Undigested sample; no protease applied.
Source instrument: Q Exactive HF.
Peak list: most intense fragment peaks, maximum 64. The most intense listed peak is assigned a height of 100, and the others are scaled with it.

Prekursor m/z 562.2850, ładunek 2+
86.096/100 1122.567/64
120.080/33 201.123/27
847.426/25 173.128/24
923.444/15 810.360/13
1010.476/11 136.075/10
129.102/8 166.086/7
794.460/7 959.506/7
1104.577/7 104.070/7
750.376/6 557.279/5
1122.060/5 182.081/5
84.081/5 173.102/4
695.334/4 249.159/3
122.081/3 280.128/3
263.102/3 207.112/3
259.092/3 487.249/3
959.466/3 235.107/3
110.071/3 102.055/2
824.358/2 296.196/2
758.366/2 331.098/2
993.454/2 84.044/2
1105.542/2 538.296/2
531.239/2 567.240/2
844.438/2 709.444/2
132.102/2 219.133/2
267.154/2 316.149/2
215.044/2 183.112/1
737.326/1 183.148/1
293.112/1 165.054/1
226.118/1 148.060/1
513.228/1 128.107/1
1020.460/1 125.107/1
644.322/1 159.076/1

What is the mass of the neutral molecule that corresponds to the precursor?
1122.555 Da, calculated as (m/z − 1.00728) × 2.

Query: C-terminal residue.
Phenylalanine (F)

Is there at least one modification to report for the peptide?
Negative.

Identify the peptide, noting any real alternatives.
ISIDKTGENF [0.99]

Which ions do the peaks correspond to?
166.086 y1, 280.128 y2, 567.240 y5, 695.334 y6, 810.360 y7, 923.444 y8, 1010.476 y9, 201.123 b2, 844.438 b8, 263.102 y2-NH3, 993.454 y9-NH3, 183.112 b2-H2O, 296.196 b3-H2O, 173.128 a2, 159.076 internal TG, 316.149 internal SID, 84.044 imm(E-H2O), 84.081 imm(K-NH3), 86.096 imm(L/I), 102.055 imm(E), 120.080 imm(F)

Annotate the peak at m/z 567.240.
Ion y5 is the peak at m/z 567.240: the last 5 residues (TGENF), charge 1+.

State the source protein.
Small ribosomal subunit protein eS4, X isoform (RPS4X, P62701, Homo sapiens), residues 90 to 99.

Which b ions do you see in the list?
b2 and b8.

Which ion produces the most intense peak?
m/z 86.096 corresponds to imm(L/I), i.e. the immonium ion of leucine or isoleucine.